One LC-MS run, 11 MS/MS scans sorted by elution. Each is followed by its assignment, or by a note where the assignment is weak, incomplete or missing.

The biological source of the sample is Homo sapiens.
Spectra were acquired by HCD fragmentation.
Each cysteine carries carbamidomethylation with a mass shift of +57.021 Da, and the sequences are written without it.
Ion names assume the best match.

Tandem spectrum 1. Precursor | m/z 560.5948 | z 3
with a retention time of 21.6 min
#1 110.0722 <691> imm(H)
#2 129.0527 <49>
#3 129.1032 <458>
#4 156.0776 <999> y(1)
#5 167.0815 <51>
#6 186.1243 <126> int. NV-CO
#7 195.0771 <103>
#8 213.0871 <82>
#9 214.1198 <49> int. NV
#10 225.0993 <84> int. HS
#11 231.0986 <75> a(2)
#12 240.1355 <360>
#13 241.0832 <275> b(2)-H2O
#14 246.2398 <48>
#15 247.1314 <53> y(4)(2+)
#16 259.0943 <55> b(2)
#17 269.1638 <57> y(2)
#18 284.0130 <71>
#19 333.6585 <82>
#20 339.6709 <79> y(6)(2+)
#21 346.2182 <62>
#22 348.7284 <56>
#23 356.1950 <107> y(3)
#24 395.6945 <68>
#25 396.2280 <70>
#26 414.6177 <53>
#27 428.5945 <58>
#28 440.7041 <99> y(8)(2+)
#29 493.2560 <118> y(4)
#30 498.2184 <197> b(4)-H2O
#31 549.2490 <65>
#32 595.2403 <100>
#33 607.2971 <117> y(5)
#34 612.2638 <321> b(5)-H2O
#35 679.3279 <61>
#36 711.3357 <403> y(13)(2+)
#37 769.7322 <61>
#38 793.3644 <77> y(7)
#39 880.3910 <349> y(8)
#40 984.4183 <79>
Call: EEEKNVASDANHSLH
Conf.: 0.99
Elemental formula: C68H106N22O28
Monoisotopic mass: 1678.7547 Da
Mass error: +4.7 ppm
From protein: Zinc finger and BTB domain-containing protein 39 (ZBTB39, O15060)

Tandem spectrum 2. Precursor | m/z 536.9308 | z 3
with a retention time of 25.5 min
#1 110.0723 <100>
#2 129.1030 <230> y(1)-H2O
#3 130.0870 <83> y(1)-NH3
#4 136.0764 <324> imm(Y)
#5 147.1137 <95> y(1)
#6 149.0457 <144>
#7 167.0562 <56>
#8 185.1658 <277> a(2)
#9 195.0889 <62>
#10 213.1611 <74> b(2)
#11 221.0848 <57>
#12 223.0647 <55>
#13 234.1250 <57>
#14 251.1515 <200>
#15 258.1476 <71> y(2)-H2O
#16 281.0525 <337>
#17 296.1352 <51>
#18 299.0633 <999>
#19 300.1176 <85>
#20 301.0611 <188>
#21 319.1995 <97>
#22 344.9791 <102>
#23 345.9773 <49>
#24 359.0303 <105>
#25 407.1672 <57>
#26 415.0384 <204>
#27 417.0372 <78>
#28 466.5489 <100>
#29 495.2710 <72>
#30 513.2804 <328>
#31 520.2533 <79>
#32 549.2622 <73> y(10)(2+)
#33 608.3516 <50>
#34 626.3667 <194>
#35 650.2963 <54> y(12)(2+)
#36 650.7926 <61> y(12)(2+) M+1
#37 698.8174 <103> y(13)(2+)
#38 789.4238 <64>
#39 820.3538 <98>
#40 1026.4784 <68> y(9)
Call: VLPSDAGGSYKEEEK
Conf.: 0.90
Elemental formula: C69H109N17O27
Monoisotopic mass: 1607.7679 Da
Mass error: +1.7 ppm
From protein: Zinc finger and BTB domain-containing protein 39 (ZBTB39, O15060)
Likely also present: M[+15.9949]KETAENYLGHTAK (3+), giving y(3) = 319.1995, y(5) = 513.2804, y(6) = 626.3667, b(7) = 820.3538

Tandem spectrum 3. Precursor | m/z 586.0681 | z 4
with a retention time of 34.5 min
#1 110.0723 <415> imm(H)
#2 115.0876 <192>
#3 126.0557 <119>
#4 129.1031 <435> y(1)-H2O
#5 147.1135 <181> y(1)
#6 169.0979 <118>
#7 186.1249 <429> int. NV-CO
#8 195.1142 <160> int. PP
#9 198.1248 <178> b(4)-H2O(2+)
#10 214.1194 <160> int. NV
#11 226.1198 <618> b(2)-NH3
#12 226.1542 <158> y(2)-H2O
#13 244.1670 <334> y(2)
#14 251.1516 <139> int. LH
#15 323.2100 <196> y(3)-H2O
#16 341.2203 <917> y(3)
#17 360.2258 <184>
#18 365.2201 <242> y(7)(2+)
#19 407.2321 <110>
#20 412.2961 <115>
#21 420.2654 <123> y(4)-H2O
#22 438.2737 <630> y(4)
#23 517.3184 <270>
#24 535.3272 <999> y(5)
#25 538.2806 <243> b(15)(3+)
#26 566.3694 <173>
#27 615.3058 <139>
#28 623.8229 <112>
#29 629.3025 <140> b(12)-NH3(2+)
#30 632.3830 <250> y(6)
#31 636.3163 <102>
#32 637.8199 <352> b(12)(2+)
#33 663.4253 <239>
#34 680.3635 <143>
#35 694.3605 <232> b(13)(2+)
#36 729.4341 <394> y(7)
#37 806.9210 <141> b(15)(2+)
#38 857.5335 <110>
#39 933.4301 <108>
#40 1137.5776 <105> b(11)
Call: KNVASDANHSLHLPQPPPPPPK
Conf.: 0.99
Elemental formula: C105H165N31O30
Monoisotopic mass: 2340.2339 Da
Mass error: +4.0 ppm
From protein: Zinc finger and BTB domain-containing protein 39 (ZBTB39, O15060)

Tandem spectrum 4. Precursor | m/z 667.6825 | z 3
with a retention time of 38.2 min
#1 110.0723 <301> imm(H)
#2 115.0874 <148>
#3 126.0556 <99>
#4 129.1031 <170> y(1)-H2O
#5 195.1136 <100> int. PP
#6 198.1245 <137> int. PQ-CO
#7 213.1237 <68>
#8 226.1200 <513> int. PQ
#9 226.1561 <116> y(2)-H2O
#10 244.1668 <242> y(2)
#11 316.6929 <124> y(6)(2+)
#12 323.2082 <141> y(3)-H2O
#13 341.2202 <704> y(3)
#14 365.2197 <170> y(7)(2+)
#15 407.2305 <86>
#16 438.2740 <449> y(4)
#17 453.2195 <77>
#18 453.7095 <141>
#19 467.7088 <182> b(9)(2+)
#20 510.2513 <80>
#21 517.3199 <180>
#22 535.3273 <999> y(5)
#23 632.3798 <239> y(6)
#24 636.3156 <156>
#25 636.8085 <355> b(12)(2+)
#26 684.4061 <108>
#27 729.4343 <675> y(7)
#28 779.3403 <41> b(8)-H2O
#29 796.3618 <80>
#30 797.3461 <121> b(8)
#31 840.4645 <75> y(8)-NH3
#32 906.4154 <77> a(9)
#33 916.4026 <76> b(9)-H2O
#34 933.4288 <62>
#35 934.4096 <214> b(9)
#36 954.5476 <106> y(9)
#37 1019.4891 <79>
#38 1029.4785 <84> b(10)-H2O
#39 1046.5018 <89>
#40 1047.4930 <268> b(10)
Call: ASDAN[+0.9840]HSLHLPQPPPPPPK
Conf.: 0.99
Elemental formula: C90H137N25O27
Monoisotopic mass: 2000.0116 Da
Mass error: +7.0 ppm
From protein: Zinc finger and BTB domain-containing protein 39 (ZBTB39, O15060)

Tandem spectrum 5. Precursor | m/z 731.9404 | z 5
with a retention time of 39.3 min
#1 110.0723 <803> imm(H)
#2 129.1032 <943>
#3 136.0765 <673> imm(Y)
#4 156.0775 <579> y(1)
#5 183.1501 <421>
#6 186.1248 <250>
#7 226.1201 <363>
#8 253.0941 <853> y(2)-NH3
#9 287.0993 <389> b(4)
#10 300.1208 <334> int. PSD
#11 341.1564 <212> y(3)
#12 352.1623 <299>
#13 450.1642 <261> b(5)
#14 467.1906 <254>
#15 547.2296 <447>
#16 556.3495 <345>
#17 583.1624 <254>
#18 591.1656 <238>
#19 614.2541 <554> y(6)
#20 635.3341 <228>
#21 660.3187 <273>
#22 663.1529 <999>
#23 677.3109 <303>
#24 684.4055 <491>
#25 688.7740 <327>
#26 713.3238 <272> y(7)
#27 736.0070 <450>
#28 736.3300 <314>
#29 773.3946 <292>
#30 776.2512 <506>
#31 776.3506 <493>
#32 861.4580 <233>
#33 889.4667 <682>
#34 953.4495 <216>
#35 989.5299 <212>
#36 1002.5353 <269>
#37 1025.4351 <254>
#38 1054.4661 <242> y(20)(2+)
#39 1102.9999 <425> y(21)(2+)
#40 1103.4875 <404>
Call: GGGDYLGADRNYVLPSDAGGSYKEEEKNVASDANH
Conf.: 0.90
Elemental formula: C154H231N45O59
Monoisotopic mass: 3654.6459 Da
Mass error: +5.4 ppm
From protein: Zinc finger and BTB domain-containing protein 39 (ZBTB39, O15060)

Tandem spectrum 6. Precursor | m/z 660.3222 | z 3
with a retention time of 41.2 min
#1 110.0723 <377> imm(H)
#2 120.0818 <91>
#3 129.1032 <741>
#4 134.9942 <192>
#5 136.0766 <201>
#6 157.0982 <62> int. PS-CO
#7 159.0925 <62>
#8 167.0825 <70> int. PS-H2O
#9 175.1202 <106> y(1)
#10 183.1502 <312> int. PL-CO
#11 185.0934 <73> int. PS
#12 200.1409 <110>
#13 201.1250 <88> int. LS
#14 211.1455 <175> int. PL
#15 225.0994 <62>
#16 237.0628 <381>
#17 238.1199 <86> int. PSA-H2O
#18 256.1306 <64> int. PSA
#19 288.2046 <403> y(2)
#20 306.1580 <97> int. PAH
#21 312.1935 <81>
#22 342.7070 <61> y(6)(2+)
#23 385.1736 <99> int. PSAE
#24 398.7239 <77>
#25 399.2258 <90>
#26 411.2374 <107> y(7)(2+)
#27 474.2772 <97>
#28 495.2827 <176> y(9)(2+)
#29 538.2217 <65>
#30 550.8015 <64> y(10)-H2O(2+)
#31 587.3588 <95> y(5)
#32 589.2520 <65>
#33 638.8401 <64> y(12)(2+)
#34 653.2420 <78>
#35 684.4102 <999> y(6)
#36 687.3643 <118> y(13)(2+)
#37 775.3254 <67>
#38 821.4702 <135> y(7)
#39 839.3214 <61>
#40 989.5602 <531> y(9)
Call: SGTLSCPSAEPAHPLGELR
Conf.: 0.90
Elemental formula: C83H135N25O29S
Monoisotopic mass: 1977.9578 Da
Mass error: -6.6 ppm
From protein: Zinc finger and BTB domain-containing protein 39 (ZBTB39, O15060)

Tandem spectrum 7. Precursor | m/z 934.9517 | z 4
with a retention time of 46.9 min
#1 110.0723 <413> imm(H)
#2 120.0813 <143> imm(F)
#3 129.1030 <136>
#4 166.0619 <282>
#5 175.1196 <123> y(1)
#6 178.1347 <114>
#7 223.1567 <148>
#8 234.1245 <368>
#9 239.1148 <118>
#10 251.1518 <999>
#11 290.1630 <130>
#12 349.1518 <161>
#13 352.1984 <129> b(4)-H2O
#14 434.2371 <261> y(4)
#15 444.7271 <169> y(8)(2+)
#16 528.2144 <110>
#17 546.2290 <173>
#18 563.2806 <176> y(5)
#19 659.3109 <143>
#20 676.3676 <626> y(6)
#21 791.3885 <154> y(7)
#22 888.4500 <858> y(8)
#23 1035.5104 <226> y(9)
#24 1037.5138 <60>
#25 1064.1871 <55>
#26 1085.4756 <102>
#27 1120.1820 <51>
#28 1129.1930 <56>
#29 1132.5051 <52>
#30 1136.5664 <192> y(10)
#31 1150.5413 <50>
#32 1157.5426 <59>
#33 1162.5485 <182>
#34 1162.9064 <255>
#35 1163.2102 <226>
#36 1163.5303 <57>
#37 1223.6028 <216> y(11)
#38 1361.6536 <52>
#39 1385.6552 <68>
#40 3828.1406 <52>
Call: NVGVIYEVAERLGM[+15.9949]EDLLQACHSTFPDLESTAR
Conf.: 0.90
Elemental formula: C160H254N44O55S2
Monoisotopic mass: 3735.7873 Da
Mass error: -2.6 ppm
From protein: Zinc finger and BTB domain-containing protein 39 (ZBTB39, O15060)

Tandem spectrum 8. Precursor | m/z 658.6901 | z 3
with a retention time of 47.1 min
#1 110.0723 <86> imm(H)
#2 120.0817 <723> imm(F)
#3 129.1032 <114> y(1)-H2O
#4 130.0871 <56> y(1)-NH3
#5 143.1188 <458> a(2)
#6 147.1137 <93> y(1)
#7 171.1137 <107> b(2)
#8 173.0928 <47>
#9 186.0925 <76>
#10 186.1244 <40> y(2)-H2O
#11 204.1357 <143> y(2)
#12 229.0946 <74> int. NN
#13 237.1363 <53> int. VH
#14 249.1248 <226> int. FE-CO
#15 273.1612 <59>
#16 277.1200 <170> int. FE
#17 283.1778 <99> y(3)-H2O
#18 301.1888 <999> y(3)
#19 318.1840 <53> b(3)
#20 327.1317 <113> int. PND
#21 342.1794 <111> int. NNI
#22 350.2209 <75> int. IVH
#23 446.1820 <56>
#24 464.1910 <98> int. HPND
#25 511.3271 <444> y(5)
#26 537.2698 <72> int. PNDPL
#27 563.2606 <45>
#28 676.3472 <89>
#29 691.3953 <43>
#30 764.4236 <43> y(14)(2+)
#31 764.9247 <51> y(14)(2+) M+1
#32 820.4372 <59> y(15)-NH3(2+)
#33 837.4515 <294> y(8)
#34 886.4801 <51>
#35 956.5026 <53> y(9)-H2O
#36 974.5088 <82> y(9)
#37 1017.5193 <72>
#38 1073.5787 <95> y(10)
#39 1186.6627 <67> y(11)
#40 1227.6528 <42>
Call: GIFENNIIVHPNDPLPGK
Conf.: 0.99
Elemental formula: C90H140N24O26
Monoisotopic mass: 1973.0371 Da
Mass error: +5.8 ppm
From protein: Zinc finger and BTB domain-containing protein 39 (ZBTB39, O15060)

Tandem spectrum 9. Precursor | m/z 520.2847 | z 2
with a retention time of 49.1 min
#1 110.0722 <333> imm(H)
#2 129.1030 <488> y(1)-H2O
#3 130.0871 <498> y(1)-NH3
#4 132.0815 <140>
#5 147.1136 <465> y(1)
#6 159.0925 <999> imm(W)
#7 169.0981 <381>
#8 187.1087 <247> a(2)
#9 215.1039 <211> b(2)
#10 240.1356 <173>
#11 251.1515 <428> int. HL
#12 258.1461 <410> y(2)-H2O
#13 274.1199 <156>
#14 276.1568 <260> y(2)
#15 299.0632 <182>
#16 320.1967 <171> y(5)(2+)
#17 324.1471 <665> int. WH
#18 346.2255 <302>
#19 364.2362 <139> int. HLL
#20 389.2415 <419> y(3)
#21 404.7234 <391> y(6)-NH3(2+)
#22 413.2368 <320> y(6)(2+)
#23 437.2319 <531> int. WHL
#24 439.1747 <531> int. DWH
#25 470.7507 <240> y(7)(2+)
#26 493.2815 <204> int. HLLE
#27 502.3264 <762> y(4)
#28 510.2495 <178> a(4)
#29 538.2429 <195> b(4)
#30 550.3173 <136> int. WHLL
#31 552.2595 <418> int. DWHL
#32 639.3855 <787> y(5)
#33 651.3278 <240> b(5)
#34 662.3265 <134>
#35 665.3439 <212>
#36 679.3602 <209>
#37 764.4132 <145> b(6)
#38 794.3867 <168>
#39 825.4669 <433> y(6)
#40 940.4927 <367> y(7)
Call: VDWHLLEK
Conf.: 0.99
Elemental formula: C49H74N12O13
Monoisotopic mass: 1038.5498 Da
Mass error: +4.8 ppm
From protein: Zinc finger and BTB domain-containing protein 39 (ZBTB39, O15060)

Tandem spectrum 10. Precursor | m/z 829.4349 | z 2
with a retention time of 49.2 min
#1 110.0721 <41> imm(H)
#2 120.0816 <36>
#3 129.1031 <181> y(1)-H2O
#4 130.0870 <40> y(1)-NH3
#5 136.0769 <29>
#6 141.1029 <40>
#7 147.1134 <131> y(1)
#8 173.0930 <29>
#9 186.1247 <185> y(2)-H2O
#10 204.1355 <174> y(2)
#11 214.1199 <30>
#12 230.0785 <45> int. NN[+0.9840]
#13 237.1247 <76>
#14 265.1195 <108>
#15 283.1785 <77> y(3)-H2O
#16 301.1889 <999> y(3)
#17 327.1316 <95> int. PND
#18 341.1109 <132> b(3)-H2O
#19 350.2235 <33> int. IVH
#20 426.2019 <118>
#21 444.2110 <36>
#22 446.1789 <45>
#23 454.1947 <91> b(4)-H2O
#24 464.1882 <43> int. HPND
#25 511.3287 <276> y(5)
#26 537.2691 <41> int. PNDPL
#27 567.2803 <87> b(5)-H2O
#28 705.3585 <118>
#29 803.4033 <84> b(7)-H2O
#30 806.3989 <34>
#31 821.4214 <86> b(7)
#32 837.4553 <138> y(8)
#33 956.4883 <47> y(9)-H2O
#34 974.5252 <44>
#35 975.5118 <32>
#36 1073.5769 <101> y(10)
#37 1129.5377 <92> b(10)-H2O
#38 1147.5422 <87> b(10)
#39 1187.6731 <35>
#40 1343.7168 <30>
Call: ENN[+0.9840]IIVHPNDPLPGK
Conf.: 0.60
Alternatives: EN[+0.9840]NIIVHPNDPLPGK (0.30)
The doubt is over which residue is modified.
From protein: Zinc finger and BTB domain-containing protein 39 (ZBTB39, O15060)

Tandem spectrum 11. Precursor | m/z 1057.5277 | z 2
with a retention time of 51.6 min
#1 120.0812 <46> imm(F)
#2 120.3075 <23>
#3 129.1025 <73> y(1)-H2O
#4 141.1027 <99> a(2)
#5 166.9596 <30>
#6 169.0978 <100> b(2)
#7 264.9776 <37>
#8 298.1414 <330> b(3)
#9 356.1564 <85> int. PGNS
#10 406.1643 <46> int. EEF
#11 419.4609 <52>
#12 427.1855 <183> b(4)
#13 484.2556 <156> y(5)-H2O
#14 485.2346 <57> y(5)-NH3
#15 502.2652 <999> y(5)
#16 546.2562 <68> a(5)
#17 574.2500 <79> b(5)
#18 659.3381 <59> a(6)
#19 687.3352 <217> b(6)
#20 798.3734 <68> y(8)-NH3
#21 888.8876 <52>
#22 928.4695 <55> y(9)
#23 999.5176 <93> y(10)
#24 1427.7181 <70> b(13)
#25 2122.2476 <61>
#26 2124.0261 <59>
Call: PAEEFLGEELALQGQPGNSK
Conf.: 0.90
Elemental formula: C92H144N24O33
Monoisotopic mass: 2113.0328 Da
Mass error: +3.8 ppm
From protein: Zinc finger and BTB domain-containing protein 39 (ZBTB39, O15060)